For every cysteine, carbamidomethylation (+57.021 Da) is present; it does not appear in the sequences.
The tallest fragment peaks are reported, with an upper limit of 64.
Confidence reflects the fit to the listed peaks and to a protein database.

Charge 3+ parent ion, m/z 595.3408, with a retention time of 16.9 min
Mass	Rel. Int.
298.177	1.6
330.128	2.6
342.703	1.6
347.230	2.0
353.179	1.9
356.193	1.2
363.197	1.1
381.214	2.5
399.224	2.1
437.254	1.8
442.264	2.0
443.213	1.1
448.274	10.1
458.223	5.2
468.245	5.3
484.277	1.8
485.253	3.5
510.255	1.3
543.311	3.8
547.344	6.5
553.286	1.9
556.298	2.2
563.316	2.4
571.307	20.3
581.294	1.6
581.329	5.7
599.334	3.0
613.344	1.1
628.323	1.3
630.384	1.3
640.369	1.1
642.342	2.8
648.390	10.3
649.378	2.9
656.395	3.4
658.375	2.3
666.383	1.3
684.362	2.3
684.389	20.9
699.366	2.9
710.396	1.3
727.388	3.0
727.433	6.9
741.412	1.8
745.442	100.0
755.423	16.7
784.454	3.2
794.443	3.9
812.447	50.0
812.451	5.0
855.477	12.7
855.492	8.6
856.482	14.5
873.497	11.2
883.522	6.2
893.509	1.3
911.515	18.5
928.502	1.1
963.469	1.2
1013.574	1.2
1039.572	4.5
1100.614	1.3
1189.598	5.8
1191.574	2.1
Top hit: KAEEILAGVQPTVTSIK (99%)
Modifications: none
Molecular formula: C79H138N20O26
Calculated mass: 1783.0091 Da
Error: -4.8 ppm
Share of listed intensity explained: 70%
Protein: Cell division protein FtsA (Amuc_1101, B2UR42)
Stretches of unproven order: K1-E4, S15-K17
Explained peaks: 745.442 = y7, 684.389 = b6, 571.307 = b5, 911.515 = b9, 755.423 = b7, 856.482 = y8-NH3, 873.497 = y8, 648.390 = y6, 448.274 = y4, 855.492 = y8-H2O, 727.433 = y7-H2O, 547.344 = y5, 883.522 = a9, 458.223 = b4, 812.451 = b8, 1039.572 = b10, 794.443 = b8-H2O, 543.311 = a5, 656.395 = a6, 784.454 = a8, 599.334 = internal PTVTSI, 330.128 = internal AEE, 399.224 = internal PTVT, 347.230 = y3, 437.254 = y8^2+, 342.703 = b6^2+, 298.177 = internal PTV, 630.384 = y6-H2O, 893.509 = b9-H2O, 666.383 = b6-H2O, 710.396 = b14-H2O^2+, 356.193 = internal AGVQ, 443.213 = internal AEEI

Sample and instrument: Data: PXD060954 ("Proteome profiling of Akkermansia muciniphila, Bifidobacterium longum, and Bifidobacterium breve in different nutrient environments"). Species: Akkermansia muciniphila ATCC BAA-835. Conditions of this sample: strain: ATCC BAA-835; treatment: monoculture; medium: BHI base medium; material: cell pellet; time: 24 h. Cleavage enzyme: trypsin. The mass spectrometer was timsTOF Pro.